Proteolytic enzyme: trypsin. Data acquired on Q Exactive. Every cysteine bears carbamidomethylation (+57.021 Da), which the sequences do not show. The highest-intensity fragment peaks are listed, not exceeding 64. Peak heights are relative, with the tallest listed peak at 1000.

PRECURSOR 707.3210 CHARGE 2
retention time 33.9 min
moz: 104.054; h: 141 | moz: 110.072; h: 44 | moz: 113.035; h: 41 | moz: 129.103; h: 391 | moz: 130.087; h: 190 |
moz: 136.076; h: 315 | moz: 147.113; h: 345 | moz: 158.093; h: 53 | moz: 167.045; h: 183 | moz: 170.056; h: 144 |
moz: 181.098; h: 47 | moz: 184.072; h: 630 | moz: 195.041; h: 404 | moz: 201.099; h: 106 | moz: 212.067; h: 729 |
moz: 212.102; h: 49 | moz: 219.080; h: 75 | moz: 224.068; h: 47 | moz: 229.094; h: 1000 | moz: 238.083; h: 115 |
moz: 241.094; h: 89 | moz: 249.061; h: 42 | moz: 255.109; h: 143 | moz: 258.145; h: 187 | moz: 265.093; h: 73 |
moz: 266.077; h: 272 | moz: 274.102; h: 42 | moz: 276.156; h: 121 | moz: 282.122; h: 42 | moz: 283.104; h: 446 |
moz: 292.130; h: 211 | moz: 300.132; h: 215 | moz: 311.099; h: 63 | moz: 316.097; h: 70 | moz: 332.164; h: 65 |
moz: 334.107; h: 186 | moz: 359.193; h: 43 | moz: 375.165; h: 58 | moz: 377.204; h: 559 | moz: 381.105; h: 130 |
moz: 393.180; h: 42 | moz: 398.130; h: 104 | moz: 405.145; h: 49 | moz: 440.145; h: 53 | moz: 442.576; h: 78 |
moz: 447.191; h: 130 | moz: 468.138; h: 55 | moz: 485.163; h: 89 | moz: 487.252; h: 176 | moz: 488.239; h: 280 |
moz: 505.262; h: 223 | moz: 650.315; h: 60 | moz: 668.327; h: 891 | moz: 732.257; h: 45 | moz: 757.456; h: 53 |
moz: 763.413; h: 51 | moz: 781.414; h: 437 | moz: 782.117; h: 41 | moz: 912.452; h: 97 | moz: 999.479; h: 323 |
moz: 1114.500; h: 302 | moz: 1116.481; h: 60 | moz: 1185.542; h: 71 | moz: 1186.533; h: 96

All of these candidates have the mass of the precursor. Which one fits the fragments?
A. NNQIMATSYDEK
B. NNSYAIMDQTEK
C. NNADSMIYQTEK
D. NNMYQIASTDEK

Option C, NNADSMIYQTEK. For the b and y ions, the match counts are 4 for A, 6 for B, 11 for C and 4 for D.

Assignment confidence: 0.99
Fragment matches: [(104.054, "M immonium"), (129.103, "y1-H2O"), (130.087, "y1-NH3"), (136.076, "Y immonium"), (147.113, "y1"), (201.099, "a2"), (212.067, "b2-NH3"), (219.080, "internal SM"), (229.094, "b2"), (258.145, "y2-H2O"), (274.102, "internal ADS"), (276.156, "y2"), (282.122, "b3-H2O"), (283.104, "b3-NH3"), (292.130, "internal YQ"), (300.132, "b3"), (316.097, "internal DSM-H2O"), (332.164, "internal SMI"), (334.107, "internal DSM"), (359.193, "y3-H2O"), (375.165, "internal YQT-H2O"), (377.204, "y3"), (393.180, "internal YQT"), (398.130, "b4-NH3"), (405.145, "internal ADSM"), (447.191, "internal DSMI"), (485.163, "b5-NH3"), (487.252, "y4-H2O"), (488.239, "y4-NH3"), (505.262, "y4"), (650.315, "y5-H2O"), (668.327, "y5"), (781.414, "y6"), (912.452, "y7"), (999.479, "y8"), (1185.542, "y10")]